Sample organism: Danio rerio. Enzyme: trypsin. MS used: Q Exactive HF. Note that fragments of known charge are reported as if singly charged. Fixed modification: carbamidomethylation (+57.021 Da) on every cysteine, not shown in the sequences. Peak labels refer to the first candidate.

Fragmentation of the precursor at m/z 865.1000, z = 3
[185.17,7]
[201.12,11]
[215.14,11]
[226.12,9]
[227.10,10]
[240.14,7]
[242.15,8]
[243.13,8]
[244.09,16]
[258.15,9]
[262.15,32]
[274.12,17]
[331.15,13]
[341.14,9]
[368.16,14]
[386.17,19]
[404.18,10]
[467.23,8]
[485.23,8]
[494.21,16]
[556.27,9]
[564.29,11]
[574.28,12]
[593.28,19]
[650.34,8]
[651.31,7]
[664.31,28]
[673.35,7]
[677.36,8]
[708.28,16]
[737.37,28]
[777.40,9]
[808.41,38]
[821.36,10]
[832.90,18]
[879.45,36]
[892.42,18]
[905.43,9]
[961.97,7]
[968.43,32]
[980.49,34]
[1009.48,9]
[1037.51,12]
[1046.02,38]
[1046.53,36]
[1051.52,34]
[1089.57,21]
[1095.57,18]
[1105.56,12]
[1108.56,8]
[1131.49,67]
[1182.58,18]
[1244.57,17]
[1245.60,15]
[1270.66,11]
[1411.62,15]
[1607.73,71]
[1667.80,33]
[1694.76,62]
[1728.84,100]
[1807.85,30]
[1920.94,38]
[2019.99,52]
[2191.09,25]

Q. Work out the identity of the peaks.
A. 201.12 = LS internal, 227.10 = PE internal, 242.15 = AVA internal, 262.15 = y2, 386.17 = b5-H2O, 404.18 = b5, 485.23 = b6-H2O, 556.27 = b7-H2O, 574.28 = b7, 673.35 = b8, 708.28 = y6, 821.36 = y7, 968.43 = y8, 1037.51 = y18-NH3 2+, 1046.02 = y18 2+, 1095.57 = y19 2+, 1131.49 = y9, 1244.57 = y10, 1607.73 = y13, 1694.76 = y14, 1807.85 = y15, 1920.94 = y16, 2019.99 = y17

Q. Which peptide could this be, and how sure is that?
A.
* SGSTAVAVLLSPEHLYFINCGDSR 0.90